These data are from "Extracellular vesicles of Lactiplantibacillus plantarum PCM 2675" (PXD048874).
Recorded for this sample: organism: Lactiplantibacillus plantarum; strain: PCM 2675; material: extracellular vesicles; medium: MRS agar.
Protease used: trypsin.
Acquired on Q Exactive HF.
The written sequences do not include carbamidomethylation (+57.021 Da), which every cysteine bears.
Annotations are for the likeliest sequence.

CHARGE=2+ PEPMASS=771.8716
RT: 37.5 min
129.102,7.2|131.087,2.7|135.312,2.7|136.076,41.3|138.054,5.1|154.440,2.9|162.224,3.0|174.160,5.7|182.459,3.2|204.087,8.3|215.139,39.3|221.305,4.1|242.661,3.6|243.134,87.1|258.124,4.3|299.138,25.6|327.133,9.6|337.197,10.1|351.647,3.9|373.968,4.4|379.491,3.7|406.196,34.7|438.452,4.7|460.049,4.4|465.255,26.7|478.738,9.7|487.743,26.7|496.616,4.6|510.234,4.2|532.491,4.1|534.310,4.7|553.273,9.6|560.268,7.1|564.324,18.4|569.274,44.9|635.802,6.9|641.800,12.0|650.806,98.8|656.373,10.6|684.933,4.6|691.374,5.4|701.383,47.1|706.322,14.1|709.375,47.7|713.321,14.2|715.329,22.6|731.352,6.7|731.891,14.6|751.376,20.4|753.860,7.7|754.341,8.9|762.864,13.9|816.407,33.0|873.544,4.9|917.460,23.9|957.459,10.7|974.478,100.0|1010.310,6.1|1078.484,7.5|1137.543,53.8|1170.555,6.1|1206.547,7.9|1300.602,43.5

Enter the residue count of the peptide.
Number of residues: 12.

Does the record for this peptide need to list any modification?
No, nothing to report.

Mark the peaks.
mz,ion
816.407,y(6)
917.460,y(7)
974.478,y(8)
487.743,y(8)^2
1137.543,y(9)
569.274,y(9)^2
1300.602,y(10)
650.806,y(10)^2
715.329,y(11)^2
243.134,b(2)
406.196,b(3)
957.459,y(8)-NH3
478.738,y(8)-H2O^2
560.268,y(9)-H2O^2
641.800,y(10)-H2O^2
706.322,y(11)-H2O^2
215.139,a(2)
762.864,precursor-H2O^2
299.138,internal YY-CO
327.133,internal YY
136.076,Imm-Y

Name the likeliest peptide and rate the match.
LEYYGTNHVQYR
Certainty: firm
Alternatives: nothing close